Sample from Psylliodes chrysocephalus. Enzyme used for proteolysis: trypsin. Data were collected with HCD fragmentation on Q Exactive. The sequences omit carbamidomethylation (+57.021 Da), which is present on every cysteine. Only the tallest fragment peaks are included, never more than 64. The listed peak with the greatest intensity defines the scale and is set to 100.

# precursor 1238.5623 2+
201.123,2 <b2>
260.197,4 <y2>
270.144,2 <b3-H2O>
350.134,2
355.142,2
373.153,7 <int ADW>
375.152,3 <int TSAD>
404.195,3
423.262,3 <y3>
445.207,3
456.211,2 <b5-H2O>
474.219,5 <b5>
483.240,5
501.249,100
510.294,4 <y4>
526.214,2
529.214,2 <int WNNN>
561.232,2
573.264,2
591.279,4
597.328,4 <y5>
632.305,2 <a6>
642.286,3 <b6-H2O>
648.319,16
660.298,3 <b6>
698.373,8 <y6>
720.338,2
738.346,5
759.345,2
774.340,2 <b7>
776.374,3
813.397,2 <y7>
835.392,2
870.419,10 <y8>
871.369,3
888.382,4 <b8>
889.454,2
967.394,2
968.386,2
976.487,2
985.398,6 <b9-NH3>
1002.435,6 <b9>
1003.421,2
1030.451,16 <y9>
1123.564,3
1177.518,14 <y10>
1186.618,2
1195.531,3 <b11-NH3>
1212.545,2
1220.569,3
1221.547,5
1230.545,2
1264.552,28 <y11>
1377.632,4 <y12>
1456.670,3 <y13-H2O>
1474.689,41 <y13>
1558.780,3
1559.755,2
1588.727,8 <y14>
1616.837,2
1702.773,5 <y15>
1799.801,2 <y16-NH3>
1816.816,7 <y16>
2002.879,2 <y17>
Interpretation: VTSADWNNNPISFCGDTSSYIK
P(correct): 0.99
Mods: only the fixed ones
Molecular formula: C107H158N28O38S
Precursor mass error: +3.5 ppm
Cleavages seen: 17 of 21
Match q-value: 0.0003
Protein: Uncharacterized protein (PSYICH_LOCUS12801, A0A9P0CYG8)
Neutral mass: 2475.110 Da